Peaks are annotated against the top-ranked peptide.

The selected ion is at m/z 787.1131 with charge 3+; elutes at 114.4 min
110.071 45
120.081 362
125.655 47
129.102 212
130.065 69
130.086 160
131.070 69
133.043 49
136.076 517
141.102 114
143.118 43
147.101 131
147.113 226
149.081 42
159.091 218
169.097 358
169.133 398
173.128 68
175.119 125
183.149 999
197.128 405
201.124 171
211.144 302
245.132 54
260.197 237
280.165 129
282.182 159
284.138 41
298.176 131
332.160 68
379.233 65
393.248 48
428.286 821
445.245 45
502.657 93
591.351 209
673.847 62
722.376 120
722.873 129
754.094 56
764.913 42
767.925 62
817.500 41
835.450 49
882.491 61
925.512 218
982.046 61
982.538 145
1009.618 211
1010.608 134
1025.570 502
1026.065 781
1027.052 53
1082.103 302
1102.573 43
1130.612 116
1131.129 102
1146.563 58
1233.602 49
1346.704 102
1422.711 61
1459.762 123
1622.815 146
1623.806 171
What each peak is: 147.113 (y1) | 260.197 (y2) | 428.286 (y4) | 591.351 (y5) | 767.925 (y12 2+) | 925.512 (y15 2+) | 982.046 (y16 2+) | 1025.570 (y17 2+) | 1082.103 (y18 2+) | 754.094 (y19 3+) | 197.128 (b2) | 129.102 (y1-H2O) | 130.086 (y1-NH3) | 379.233 (b4-H2O) | 169.133 (a2) | 141.102 (internal PA-CO) | 169.097 (internal PA) | 173.128 (internal IS-CO) | 183.149 (internal PI-CO) | 201.124 (internal IS) | 211.144 (internal PI) | 280.165 (internal PIS-H2O) | 282.182 (internal PAI) | 298.176 (internal PIS) | 332.160 (internal YPA) | 445.245 (internal LYPA) | 120.081 (imm(F)) | 136.076 (imm(Y)) | 1026.065 (y17 2+ iso1)
Proposed peptide: VPISLSIDRLE[+57.0215]FDLLYPAIK
Posterior probability: 35%
Could also be: VPISLSIDRLEFD[+57.0215]LLYPAIK (15%); VPISLSID[+57.0215]RLEFDLLYPAIK (15%)
Neutral mass: 2358.317 Da

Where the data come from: Species in the dataset: Mycobacterium tuberculosis and Homo sapiens. The sample: extract: FASP tryptic digest. enzyme=trypsin. Acquisition details: instrument Q Exactive, fragmentation HCD.